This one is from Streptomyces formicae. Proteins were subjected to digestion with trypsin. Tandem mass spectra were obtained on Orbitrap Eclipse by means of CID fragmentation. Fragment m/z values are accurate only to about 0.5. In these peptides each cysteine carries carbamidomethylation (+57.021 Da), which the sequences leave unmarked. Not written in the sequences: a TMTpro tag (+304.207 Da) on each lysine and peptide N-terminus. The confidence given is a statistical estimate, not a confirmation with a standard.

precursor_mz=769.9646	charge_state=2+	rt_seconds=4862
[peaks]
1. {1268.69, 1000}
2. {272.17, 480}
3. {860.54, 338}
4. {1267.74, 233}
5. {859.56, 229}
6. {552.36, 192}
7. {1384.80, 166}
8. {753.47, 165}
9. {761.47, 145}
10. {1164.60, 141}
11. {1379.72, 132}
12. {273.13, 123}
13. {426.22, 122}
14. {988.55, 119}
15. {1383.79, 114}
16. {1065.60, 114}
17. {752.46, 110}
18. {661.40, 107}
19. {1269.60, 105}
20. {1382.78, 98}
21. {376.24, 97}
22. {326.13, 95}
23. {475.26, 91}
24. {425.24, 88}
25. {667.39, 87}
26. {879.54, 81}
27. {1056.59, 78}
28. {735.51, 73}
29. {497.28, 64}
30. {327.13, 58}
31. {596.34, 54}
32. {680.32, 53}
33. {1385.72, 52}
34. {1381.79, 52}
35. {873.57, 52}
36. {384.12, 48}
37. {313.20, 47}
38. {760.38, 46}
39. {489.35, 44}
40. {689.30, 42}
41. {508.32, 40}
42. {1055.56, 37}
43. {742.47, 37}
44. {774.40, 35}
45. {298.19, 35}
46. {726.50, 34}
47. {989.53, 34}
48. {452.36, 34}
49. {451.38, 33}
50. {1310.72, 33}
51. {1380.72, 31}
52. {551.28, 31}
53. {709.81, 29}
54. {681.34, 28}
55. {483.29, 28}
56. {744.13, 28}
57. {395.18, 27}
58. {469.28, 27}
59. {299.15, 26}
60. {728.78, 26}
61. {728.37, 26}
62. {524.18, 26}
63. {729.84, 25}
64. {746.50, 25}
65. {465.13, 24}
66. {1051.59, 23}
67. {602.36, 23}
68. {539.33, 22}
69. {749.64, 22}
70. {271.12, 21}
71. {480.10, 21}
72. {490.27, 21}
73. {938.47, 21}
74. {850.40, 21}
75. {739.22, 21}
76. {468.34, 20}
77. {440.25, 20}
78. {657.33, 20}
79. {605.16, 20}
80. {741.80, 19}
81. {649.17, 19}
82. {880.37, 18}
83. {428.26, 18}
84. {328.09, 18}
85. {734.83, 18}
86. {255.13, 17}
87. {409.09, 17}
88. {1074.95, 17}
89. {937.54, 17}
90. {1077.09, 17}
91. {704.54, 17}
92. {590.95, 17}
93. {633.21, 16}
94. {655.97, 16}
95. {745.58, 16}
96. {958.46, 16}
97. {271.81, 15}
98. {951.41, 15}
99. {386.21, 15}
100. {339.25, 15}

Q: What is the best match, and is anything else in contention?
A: ALLSAVPVPDPR
Assignment confidence: secure

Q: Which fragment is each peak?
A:
* 272.17 = y2
* 376.24 = b1
* 426.22 = y8(2+)
* 469.28 = y9(2+)
* 489.35 = b2
* 602.36 = b3
* 661.40 = a4
* 680.32 = y6
* 681.34 = y6 iso1
* 742.47 = b5-H2O
* 760.38 = b5
* 850.40 = y8
* 859.56 = b6
* 938.47 = b7-H2O
* 1055.56 = b8
* 1267.74 = b10

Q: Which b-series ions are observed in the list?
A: b1, b2, b3, b5, b6, b8 and b10.

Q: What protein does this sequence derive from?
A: Dipeptide ABC transporter ATP-binding protein (J4032_07725, A0ABY3WJA9), residues 271 to 282; number of other genes with the same peptide: 1.